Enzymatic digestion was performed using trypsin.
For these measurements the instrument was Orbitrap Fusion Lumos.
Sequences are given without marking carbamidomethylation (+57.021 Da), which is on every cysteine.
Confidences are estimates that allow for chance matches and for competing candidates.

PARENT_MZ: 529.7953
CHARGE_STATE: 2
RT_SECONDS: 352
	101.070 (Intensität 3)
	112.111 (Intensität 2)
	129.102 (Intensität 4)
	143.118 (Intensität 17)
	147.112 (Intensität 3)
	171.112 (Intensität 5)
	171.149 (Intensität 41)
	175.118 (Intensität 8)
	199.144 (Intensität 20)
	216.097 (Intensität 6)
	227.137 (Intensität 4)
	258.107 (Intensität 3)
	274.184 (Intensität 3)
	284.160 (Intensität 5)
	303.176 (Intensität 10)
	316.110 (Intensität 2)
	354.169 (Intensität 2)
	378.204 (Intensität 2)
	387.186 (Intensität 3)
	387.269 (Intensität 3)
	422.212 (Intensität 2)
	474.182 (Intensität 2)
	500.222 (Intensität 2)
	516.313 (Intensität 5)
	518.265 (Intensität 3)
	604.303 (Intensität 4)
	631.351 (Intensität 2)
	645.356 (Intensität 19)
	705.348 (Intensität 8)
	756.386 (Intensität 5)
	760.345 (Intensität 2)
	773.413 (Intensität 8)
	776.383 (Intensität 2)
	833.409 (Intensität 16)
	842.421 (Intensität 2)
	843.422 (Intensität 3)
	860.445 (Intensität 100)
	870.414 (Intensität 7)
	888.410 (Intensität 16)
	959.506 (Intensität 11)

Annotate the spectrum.
175.118 y1, 274.184 y2, 387.269 y3, 516.313 y4, 645.356 y5, 773.413 y6, 860.445 y7, 959.506 y8, 199.144 b2, 756.386 y6-NH3, 378.204 y6-H2O++, 843.422 y7-NH3, 422.212 y7-NH3++, 171.149 a2, 216.097 int. SQ, 258.107 int. QE, 474.182 int. SQEE, 101.070 imm. Q

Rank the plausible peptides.
VVSQEEIVR (99%)

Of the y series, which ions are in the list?
y1, y2, y3, y4, y5, y6, y7 and y8.